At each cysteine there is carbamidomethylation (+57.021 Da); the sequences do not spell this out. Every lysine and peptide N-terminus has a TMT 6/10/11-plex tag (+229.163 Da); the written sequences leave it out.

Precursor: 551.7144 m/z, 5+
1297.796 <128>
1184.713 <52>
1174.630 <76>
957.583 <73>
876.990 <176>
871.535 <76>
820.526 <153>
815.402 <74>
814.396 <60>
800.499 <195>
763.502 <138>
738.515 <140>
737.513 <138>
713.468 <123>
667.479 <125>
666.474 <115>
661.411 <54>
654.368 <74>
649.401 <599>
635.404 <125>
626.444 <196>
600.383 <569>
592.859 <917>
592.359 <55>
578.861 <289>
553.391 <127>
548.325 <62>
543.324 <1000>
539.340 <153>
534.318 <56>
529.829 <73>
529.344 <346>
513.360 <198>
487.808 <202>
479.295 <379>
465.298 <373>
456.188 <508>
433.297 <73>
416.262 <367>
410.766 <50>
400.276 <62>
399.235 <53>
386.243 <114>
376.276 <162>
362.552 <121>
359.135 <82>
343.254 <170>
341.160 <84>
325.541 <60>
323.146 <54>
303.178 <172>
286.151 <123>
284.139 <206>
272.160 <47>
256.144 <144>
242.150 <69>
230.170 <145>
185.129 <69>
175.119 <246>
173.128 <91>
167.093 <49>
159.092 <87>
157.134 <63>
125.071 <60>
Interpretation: IGLIHGHQVIPWGDMASLALLQR, probability 0.99
Modifications: only the fixed ones | Precursor error: -0.4 ppm | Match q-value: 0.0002 | Precursor neutral mass: 2753.536 Da
What each peak is: 157.134 (LA-28 internal); 159.092 (imm(W)); 175.119 (y1); 185.129 (LA internal); 230.170 (cleaved tag); 242.150 (LQ internal); 256.144 (PW-28 internal); 272.160 (ASL internal); 284.139 (PW internal); 286.151 (y2-17); 303.178 (y2); 323.146 (GHQ internal); 341.160 (PWG internal); 343.254 (b1); 359.135 (WGD internal); 362.552 (b8^3+); 399.235 (y3-17); 400.276 (b2); 410.766 (b6^2+); 416.262 (y3); 456.188 (PWGD internal); 479.295 (b7^2+); 513.360 (b3); 529.344 (y4); 534.318 (b8-18^2+); 543.324 (b8^2+); 592.859 (b9^2+); 600.383 (y5); 626.444 (b4); 649.401 (b10^2+); 713.468 (y6); 763.502 (b5); 800.499 (y7); 820.526 (b6); 871.535 (y8); 876.990 (b14^2+); 957.583 (b7); 1174.630 (y11); 1184.713 (b9); 1297.796 (b10)
Probably mixed in: LPLLAVCDYK [z=3] - 376.276 (y1); 539.340 (y2); 553.391 (b3); 654.368 (y3); 666.474 (b4); 737.513 (b5); 814.396 (y4)

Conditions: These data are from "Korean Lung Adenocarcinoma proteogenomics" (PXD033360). Sample source (organism): Homo sapiens. Sample details: material: lung tissue; clinical group: never-smoker lung adenocarcinoma without EGFR or ALK alteration; extract: tryptic peptides, high-pH reversed-phase fraction, global proteome; fraction: 3. Protein digestion was performed with trypsin. Spectra were acquired by HCD fragmentation; the instrument was Q Exactive.